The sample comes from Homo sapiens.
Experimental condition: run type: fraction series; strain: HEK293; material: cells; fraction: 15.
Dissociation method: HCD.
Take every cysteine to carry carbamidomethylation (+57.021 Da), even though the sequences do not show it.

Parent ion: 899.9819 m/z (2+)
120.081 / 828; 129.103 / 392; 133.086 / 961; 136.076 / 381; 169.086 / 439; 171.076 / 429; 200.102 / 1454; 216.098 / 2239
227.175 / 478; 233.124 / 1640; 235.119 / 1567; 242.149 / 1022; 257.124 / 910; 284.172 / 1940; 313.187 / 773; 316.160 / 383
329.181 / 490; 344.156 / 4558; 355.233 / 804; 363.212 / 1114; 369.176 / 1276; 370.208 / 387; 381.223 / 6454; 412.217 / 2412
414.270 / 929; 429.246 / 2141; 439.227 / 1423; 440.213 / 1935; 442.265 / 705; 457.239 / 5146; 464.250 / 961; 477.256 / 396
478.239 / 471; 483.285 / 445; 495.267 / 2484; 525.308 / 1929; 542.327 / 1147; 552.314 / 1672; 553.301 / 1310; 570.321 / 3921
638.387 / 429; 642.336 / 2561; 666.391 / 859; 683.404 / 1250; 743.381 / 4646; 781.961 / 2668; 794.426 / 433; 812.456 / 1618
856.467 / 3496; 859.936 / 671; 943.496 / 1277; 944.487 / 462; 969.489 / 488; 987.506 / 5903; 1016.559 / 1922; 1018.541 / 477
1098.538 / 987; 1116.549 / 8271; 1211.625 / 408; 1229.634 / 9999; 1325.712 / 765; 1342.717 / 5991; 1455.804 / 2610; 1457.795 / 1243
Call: SGAQLLLEMLTFNPHK
Assignment confidence: confident
Lower-ranked matches: none in contention
Modified residues: none | Monoisotopic mass: 1797.9447 Da | Precursor mass error: +2.5 ppm | Backbone bonds with an ion: 12 of 15 | Protein match: Cyclin-dependent kinase 4 (CDK4, P11802) | Residues: 267-282 | Observed mass: 1797.949 Da
Identified fragments:
1229.634  y10
1116.549  y9
381.223  y3
1342.717  y11
987.506  y8
457.239  b5
743.381  y6
344.156  b4
570.321  b6
856.467  y7
1455.804  y12
642.336  y5
495.267  y4
216.098  b3
429.246  a5
284.172  y2
440.213  b5-NH3
552.314  b6-H2O
812.456  b8
235.119  int(PH)
200.102  int(AQ)
439.227  b5-H2O
553.301  b6-NH3
943.496  b9
683.404  b7
542.327  a6
363.212  y3-H2O
242.149  int(QL)
1098.538  y9-H2O
257.124  int(GAQ)
120.081  immonium F
355.233  int(QLL)
313.187  int(AQL)
969.489  y8-H2O
227.175  int(LL)
478.239  y4-NH3
1211.625  y10-H2O
477.256  y4-H2O
129.103  y1-H2O
370.208  int(GAQL)
316.160  a4